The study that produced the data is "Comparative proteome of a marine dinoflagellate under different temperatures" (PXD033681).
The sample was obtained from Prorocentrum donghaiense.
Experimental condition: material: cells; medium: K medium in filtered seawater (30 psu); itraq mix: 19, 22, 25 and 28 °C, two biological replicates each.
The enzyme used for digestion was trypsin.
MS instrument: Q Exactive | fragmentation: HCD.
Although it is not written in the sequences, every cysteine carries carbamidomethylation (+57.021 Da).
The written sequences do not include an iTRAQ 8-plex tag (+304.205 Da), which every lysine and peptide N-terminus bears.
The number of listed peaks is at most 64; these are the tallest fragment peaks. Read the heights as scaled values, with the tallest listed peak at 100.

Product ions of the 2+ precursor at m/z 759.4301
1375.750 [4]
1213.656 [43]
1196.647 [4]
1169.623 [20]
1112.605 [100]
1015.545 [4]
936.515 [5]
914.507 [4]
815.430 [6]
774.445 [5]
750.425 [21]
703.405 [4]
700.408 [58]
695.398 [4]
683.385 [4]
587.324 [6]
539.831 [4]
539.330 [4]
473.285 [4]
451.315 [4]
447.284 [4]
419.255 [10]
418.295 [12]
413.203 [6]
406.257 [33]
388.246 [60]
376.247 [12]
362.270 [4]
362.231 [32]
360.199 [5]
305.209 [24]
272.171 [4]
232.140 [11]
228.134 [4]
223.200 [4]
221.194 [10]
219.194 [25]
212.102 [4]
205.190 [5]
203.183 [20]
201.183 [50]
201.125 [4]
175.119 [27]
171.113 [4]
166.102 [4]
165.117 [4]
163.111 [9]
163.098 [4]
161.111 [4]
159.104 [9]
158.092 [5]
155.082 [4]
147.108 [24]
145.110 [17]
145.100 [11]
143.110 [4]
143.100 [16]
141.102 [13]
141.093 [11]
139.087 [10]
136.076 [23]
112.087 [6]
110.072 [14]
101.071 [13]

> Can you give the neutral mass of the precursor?
1516.846 Da, found by subtracting 1.00728 from the m/z and multiplying the difference by 2.

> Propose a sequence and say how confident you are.
#1 TPTVDLNLQGR [secure]

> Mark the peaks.
101.071 imm. Q, 112.087 imm. R-17, 158.092 y1-17, 175.119 y1, 232.140 y2, 360.199 y3, 406.257 b1, 413.203 internal PTVD, 473.285 y4, 587.324 y5, 683.385 y6-17, 700.408 y6, 750.425 precursor-18^2, 815.430 y7, 914.507 y8, 1015.545 y9, 1112.605 y10

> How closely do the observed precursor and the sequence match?
Since the calculated m/z is 759.4331, the error works out to -3.9 ppm.

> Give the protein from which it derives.
RNA helicase (PCOR1329_LOCUS27395, A0ABN9S8A1, Prorocentrum cordatum), residues 223 to 233.

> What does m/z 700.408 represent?
What appears at m/z 700.408 is y6, namely the last 6 residues (LNLQGR), charge 1+.